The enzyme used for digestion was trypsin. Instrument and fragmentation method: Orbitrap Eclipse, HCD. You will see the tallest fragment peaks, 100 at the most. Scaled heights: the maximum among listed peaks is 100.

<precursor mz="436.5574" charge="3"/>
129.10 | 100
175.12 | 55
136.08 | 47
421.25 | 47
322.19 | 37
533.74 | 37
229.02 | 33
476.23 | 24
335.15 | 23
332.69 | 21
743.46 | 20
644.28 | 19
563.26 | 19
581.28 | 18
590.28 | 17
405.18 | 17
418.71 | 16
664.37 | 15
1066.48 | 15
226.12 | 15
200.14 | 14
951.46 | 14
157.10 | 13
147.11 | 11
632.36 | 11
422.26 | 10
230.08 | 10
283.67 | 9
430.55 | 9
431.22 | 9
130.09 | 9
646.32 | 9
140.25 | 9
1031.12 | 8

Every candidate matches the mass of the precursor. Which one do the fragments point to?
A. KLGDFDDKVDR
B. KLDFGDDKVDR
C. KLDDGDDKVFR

C
A count of matched b and y ions gives 4 for A, 6 for B and 12 for C.

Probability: 99%
Fragment assignments: y1 (175.12), y2 (322.19), y5^2 (332.69), y7^2 (418.71), y3 (421.25), p-18^3 (430.55), y8^2 (476.23), y9^2 (533.74), y10-18^2 (581.28), y10^2 (590.28), b6 (644.28), y5 (664.37), y8 (951.46), y9 (1066.48)